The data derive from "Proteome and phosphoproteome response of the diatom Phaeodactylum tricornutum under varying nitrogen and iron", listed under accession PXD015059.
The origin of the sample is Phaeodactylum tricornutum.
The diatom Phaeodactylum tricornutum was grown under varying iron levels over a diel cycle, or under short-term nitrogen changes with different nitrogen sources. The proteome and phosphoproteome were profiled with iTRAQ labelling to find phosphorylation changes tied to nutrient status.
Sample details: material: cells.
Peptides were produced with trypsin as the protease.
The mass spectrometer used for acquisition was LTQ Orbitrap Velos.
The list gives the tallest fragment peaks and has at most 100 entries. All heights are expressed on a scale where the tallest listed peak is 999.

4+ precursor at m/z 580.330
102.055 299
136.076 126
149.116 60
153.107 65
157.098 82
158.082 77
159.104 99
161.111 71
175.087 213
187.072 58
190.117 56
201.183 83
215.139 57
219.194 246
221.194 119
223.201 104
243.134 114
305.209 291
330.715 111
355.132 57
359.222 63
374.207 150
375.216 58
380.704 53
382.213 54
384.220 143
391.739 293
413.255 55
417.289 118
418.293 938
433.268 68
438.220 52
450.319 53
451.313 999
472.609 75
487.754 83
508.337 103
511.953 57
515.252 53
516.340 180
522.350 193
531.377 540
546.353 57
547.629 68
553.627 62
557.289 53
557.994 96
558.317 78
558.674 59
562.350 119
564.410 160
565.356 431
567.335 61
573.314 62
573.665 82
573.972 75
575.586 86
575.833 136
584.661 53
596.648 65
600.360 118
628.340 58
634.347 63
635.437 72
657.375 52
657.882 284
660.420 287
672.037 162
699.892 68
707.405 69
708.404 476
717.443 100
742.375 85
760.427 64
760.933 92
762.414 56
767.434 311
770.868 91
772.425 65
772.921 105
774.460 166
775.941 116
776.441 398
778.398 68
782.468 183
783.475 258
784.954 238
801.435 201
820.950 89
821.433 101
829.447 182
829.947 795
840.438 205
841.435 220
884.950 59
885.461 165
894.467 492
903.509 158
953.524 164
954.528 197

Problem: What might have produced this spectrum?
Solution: (+304.21)-LLEGGETDK(+304.21)W(+15.99)NK(+304.21)
Probability correct: 0.90
Next best: none close

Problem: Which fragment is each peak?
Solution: y1 at 451.313, b1 at 418.293, y9++ at 829.947, b2 at 531.377, y10++ at 894.467, y6++ at 708.404, y2 at 565.356, b9++ at 776.441, y3 at 767.434, E immonium at 102.055, cleaved tag at 305.209, b3 at 660.420, y5++ at 657.882, y8++ at 801.435, b5 at 774.460, y10-H2O++ at 885.461, b6 at 903.509, y3++ at 384.220, parent-H2O++++ at 575.833, y4++ at 600.360, int(LE) at 243.134, y7++ at 772.921, y9-NH3++ at 821.433, b4 at 717.443, y9-H2O++ at 820.950, y6+++ at 472.609, y6-NH3++ at 699.892, y10+++ at 596.648, y11+++ at 634.347, y9+++ at 553.627, int(EG) at 187.072, int(LE-CO) at 215.139